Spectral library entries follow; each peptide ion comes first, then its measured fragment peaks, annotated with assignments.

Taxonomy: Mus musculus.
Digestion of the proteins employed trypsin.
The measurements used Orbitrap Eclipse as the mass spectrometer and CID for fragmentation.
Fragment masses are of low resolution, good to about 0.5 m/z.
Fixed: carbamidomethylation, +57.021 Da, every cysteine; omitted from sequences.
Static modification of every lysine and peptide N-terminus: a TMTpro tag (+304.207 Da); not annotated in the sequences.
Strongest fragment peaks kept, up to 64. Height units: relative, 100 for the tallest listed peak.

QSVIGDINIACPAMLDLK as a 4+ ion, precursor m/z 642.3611
397.06 (11) (y4++)
425.37 (8)
451.50 (100) (y1)
452.65 (21) (y1 isotope)
459.94 (17)
463.43 (11)
509.52 (26)
510.37 (11)
522.63 (10)
523.37 (10)
528.21 (6)
533.28 (9)
533.87 (10)
546.34 (7)
548.91 (8)
551.48 (6)
552.23 (6)
559.80 (11)
564.48 (19) (y2)
566.43 (12)
576.58 (13)
577.40 (13)
592.59 (13)
619.38 (17) (b3)
621.61 (6)
623.18 (68) (b9++)
624.38 (14)
626.40 (13)
626.95 (13)
628.69 (7)
630.22 (18)
633.48 (10)
653.17 (10)
658.52 (17) (b10++)
659.23 (12)
662.06 (23) (y9++)
668.69 (12)
672.64 (10)
679.54 (26) (y3)
680.52 (8) (y3 isotope)
700.46 (16)
706.38 (60)
718.69 (15) (y10++)
732.50 (7) (b4)
738.52 (13) (b11++)
766.84 (7)
775.54 (12) (y11++ or y4-NH3)
776.05 (11)
792.65 (6) (y4)
821.47 (7)
822.41 (12)
823.04 (7)
872.58 (8)
877.78 (6)
884.01 (5)
886.00 (25)
887.87 (7)
888.50 (9)
904.66 (12) (b6)
944.64 (6) (b15++)
945.49 (7)
952.58 (10)
1002.09 (6) (b16++)
1002.67 (7)
Conf.: very strong, 99%

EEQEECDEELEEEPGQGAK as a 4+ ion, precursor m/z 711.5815
259.15 (6)
283.27 (12)
374.17 (6)
388.29 (6)
405.28 (5)
422.82 (13)
431.51 (100) (y6++)
434.26 (6) (b1)
451.52 (58) (y1)
452.52 (5) (y1 isotope)
475.53 (12) (b5++)
483.81 (4)
486.96 (5)
496.11 (24) (y7++)
522.49 (20) (y2)
534.21 (10)
555.51 (8)
560.54 (20) (y8++)
563.44 (6) (b2)
579.78 (59)
612.81 (5)
616.22 (13)
624.94 (36) (y9++)
625.51 (17)
663.36 (6)
669.76 (5)
670.34 (5)
677.39 (28) (b8++)
681.67 (48) (y10++)
691.58 (15) (b3)
741.95 (40) (b9++)
742.61 (12)
745.90 (14) (y11++)
746.66 (7)
755.73 (10)
756.33 (6)
775.04 (11)
783.77 (5)
792.76 (6)
798.68 (98) (b10++)
810.72 (8) (y12++)
820.53 (19) (b4)
821.46 (8) (b4 isotope)
861.68 (9) (y6)
863.24 (52) (b11++)
864.61 (8)
867.93 (6) (y13++)
913.28 (5)
927.49 (20) (b12++)
928.14 (20)
948.30 (20) (y14++)
949.61 (31) (b5)
950.60 (10) (b5 isotope)
992.18 (43) (b13++)
1012.78 (5) (y15++)
1034.41 (7)
1109.63 (13) (b6)
1133.38 (5)
1224.54 (6) (b7)
1353.63 (6) (b8)
1482.77 (10) (b9)
1483.88 (5) (b9 isotope)
1595.81 (7) (b10)
1596.77 (5) (b10 isotope)
Conf.: very strong, 99%